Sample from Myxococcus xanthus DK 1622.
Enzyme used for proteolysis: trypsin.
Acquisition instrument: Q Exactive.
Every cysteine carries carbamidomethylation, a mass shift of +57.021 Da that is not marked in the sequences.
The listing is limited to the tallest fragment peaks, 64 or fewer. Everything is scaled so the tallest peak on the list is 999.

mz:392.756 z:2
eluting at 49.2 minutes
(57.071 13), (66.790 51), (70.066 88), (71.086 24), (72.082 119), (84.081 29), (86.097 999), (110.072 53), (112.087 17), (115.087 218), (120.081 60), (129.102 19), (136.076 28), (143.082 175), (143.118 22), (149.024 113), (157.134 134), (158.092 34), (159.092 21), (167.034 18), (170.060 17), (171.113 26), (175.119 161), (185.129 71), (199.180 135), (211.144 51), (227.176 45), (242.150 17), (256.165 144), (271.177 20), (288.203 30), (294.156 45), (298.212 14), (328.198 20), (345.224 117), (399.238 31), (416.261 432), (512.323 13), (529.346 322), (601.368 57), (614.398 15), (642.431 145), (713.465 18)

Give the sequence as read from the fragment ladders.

A neutral mass of 783.497 Da follows from the precursor at m/z 392.756 with charge 2+.

y ions: C-terminus first, starting mass water plus a proton (19.018):
y1 175.119: +156.101 = R
y2 288.203: +113.084 = L/I
y3 345.224: +57.021 = G
y4 416.261: +71.037 = A
y5 529.346: +113.085 = L/I
y6 642.431: +113.085 = L/I
y7 713.465: +71.034 = A
What is left from the last y ion to MH+: 71.04 = A

b series read N-terminus first; origin at a proton (1.007):
b2 143.082: +142.075 = a mass that would fit A + A
b3 256.165: +113.083 = L/I

The peptide assignment is AALLAGLR, for which the calculated mass is 783.497 Da. These steps cannot tell L from I.

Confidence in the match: 0.99
Peak identities:
  86.097 Imm-L/I
  112.087 Imm-R-NH3
  115.087 a2
  143.082 b2
  143.118 internal-GL-CO
  157.134 internal-AL-CO
  158.092 y1-NH3
  171.113 internal-GL
  175.119 y1
  185.129 internal-AL
  199.180 internal-LL-CO
  227.176 internal-LL
  242.150 internal-LAG
  256.165 b3
  271.177 y2-NH3
  288.203 y2
  298.212 internal-ALL
  328.198 y3-NH3
  345.224 y3
  399.238 y4-NH3
  416.261 y4
  512.323 y5-NH3
  529.346 y5
  642.431 y6
  713.465 y7